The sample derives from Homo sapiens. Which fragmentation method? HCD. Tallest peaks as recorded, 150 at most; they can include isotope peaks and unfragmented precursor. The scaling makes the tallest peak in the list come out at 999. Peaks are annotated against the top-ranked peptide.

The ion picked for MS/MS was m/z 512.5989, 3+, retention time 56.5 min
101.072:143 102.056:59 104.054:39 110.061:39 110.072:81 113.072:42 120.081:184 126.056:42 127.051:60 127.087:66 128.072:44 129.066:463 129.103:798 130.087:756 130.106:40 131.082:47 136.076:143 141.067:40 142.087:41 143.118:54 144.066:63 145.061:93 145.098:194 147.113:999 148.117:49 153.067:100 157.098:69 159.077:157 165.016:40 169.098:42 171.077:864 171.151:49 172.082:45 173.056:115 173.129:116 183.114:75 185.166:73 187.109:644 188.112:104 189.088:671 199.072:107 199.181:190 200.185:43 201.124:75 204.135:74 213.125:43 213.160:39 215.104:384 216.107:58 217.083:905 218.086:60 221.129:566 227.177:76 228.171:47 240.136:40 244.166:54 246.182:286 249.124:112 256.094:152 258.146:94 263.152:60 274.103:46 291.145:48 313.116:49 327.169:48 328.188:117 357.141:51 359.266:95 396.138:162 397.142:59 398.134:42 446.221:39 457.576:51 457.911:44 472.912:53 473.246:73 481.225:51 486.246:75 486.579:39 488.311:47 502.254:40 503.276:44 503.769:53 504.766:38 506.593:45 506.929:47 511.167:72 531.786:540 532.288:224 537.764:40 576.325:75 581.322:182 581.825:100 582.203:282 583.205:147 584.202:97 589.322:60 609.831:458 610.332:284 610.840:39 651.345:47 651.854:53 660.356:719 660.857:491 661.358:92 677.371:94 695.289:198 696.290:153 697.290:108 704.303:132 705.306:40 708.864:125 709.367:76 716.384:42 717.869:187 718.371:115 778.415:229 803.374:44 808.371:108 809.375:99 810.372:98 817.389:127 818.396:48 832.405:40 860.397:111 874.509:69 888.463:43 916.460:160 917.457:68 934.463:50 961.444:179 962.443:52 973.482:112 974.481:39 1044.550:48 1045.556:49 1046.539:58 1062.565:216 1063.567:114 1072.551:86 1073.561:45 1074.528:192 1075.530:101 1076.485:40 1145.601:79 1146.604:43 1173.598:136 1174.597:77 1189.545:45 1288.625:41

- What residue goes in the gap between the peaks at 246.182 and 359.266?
  Difference 113.084, in line with leucine or isoleucine (L/I) (residue mass 113.084).

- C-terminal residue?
  Lysine (K).

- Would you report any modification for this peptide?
  No, nothing to report.

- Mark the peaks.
  immonium E: 102.056
immonium M: 104.054
y1-H2O: 129.103
y1-NH3: 130.087
y1-H2O M+1: 130.106
y1: 147.113
y1 M+1: 148.117
a2: 189.088
b2-H2O: 199.072
b2: 217.083
b2 M+1: 218.086
y2-H2O: 228.171
int. TGV-H2O: 240.136
y2: 246.182
int. DTG-H2O: 256.094
int. TGV: 258.146
int. DTG: 274.103
b4-H2O: 357.141
y3: 359.266
int. GMTR: 446.221
y4: 488.311
y8++: 503.276
p-H2O+++: 506.593
p-H2O+++ M+1: 506.929
y9++: 531.786
y9++ M+1: 532.288
y10++: 581.322
y10++ M+1: 581.825
y11++: 609.831
y11++ M+1: 610.332
y12-H2O++: 651.345
y12++: 660.356
y12++ M+1: 660.857
y12++ M+2: 661.358
y13-H2O++: 708.864
y13-H2O++ M+1: 709.367
y13++: 717.869
y13++ M+1: 718.371
y7: 874.509
y9-H2O: 1044.550
y9-H2O M+1: 1045.556
y9: 1062.565
y9 M+1: 1063.567

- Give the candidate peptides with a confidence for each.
  TDTGVGMTREELVK
Certainty: firm, 99%
Next best: none

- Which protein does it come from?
  Endoplasmin (HSP90B1, P14625), residues 148 to 161.